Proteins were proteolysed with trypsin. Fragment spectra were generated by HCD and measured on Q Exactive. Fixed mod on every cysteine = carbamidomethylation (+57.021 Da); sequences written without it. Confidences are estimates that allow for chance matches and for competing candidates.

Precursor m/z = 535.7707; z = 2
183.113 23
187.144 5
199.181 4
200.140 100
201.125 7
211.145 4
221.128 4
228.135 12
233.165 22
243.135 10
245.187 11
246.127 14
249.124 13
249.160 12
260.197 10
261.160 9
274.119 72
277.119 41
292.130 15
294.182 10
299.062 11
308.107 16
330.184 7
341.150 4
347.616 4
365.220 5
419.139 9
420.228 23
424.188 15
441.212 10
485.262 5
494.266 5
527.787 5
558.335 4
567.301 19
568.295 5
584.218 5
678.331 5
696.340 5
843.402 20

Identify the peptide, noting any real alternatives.
NIFEFCIK
Confidence in the match: 99%

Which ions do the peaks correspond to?
200.14 a(2); 228.14 b(2); 260.20 y(2); 420.23 y(3); 424.19 internal FEF; 567.30 y(4); 584.22 internal FEFC; 678.33 y(5)-H2O; 696.34 y(5); 843.40 y(6)

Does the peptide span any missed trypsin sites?
No site was missed.

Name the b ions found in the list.
b2.

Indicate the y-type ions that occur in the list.
y2, y3, y4, y5 and y6.

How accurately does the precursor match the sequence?
By calculation the m/z is 535.7706, which means an error of +0.2 ppm.